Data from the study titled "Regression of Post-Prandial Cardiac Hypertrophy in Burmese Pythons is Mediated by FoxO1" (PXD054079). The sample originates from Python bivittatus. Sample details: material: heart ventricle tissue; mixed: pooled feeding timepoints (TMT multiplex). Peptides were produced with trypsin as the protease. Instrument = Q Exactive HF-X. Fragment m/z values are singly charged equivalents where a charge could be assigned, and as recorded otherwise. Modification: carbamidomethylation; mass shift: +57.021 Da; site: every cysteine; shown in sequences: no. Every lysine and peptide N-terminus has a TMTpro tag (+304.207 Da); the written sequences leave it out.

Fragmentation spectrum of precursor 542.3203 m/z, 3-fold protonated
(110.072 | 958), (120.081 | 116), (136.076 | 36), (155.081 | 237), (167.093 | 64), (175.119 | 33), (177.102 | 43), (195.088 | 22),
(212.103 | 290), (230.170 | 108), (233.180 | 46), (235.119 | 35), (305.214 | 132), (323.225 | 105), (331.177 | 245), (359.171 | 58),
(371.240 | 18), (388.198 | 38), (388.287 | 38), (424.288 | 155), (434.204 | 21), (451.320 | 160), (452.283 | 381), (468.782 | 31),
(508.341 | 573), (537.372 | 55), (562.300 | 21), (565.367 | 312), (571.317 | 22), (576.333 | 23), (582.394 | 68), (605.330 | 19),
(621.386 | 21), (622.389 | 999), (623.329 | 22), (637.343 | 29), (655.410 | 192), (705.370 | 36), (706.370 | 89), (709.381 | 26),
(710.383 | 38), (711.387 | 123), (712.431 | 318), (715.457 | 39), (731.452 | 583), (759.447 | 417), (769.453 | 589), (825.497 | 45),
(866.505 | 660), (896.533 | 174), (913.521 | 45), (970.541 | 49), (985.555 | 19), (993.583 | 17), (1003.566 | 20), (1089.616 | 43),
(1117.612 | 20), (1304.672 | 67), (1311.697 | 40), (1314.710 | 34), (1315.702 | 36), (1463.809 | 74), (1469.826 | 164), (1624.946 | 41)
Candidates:
#1 FLGHPGGFGK 0.99
Mods: only the fixed ones
Calculated mass: 1623.9382 Da
Intensity explained: 79%
Bonds covered: 9 of 9
Observed mass: 1623.939 Da
Stretches of unproven order: none
Peak annotations: {"110.072": "imm(H)", "120.081": "imm(F)", "155.081": "internal PG", "167.093": "internal GH-CO", "195.088": "internal GH", "212.103": "internal PGG", "235.119": "internal HP", "305.214": "whole tag", "359.171": "internal PGGF", "424.288": "a1", "451.320": "y1", "452.283": "b1", "508.341": "y2", "537.372": "a2", "565.367": "b2", "622.389": "b3", "655.410": "y3", "712.431": "y4", "731.452": "a4", "759.447": "b4", "769.453": "y5", "866.505": "y6", "913.521": "b6", "970.541": "b7", "1003.566": "y7", "1089.616": "a8", "1117.612": "b8", "1624.946": "parent"}